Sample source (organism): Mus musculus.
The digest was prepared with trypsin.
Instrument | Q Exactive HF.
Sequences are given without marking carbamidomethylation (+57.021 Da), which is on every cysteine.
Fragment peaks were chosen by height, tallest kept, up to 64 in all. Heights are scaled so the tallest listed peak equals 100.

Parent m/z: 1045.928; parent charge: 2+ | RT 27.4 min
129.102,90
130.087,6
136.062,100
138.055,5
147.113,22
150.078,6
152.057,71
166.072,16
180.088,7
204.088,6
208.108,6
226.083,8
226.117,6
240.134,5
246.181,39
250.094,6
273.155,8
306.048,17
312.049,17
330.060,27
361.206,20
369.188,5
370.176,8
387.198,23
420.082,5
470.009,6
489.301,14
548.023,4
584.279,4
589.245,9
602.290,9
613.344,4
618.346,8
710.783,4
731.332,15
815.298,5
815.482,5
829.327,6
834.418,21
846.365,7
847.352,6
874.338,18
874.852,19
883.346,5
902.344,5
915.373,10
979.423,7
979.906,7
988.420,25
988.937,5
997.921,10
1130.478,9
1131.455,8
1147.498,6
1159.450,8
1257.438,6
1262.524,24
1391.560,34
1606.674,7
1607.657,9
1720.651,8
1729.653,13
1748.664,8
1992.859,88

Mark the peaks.
y1 (147.113), y2 (246.181), y3 (361.206), y4 (489.301), y5 (618.346), y7 (834.418), b3 (273.155), b4 (387.198), b6 (602.290), b7 (731.332), b8 (846.365), b11 (1257.438), y1-H2O (129.102), y1-NH3 (130.087), y10-H3PO4 (1147.498), y11-H3PO4 (1262.524), y14-H3PO4 (1606.674), b4-H2O (369.188), b4-NH3 (370.176), b6-H2O (584.279), b8-NH3 (829.327), b9-H3PO4 (915.373), b11-H3PO4 (1159.450), b16-H3PO4^2+ (874.338)

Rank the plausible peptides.
1. SGKNSQEDS(ph)EDSEEKDVK (secure, 99%)

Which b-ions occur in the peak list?
b3, b4, b6, b7, b8 and b11.